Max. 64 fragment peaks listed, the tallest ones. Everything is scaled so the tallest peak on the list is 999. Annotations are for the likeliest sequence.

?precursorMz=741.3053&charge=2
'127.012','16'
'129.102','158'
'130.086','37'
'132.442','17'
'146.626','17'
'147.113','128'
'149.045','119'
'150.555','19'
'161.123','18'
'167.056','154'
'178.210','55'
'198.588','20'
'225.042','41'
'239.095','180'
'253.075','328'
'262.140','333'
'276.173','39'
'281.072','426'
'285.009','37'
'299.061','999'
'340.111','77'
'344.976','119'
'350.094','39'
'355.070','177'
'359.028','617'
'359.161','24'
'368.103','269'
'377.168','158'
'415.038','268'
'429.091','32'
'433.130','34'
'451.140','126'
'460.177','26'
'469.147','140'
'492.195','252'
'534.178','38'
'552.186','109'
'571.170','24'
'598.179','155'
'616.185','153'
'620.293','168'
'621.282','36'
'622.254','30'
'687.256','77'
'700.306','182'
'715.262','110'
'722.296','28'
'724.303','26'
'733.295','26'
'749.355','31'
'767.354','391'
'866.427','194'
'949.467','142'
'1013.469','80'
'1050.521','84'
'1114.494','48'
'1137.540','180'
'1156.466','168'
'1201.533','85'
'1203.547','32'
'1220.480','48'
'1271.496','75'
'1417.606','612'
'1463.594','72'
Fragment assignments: 147.113 y1+ | 262.140 y2+ | 377.168 y3+ | 492.195 y4+ | 620.293 y5+ | 767.354 y6+ | 866.427 y7+ | 1013.469 y8+ | 1114.494 y9+ | 1201.533 y10+ | 281.072 b2+ | 368.103 b3+ | 469.147 b4+ | 616.185 b5+ | 715.262 b6+ | 1220.480 b10+ | 129.102 y1-H2O+ | 130.086 y1-NH3+ | 359.161 y3-H2O+ | 749.355 y6-H2O+ | 949.467 y8-CH4SO+ | 1137.540 y10-CH4SO+ | 350.094 b3-H2O+ | 451.140 b4-H2O+ | 552.186 b5-CH4SO+ | 598.179 b5-H2O+ | 1271.496 b11-CH4SO+ | 253.075 a2+ | 340.111 a3+ | 687.256 a6+ | 276.173 int(FK)
Peptide matches:
#1 C[Pyro-carbamidomethyl]HSTM[Oxidation]VFKDDDK | fair, 75%
Precursor neutral mass: 1480.596 Da

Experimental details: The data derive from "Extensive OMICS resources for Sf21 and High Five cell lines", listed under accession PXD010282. Organisms in this study: Spodoptera frugiperda and Trichoplusia ni. Sample details: strain: High Five; material: cells; extract: tryptic peptides, high pH reversed-phase prefractionated; method: MaxQuant Andromeda peak list, HCD FTMS. Protease: trypsin. These are deconvoluted peaks, so an ion of higher charge, the precursor included, can appear at its 1+ m/z.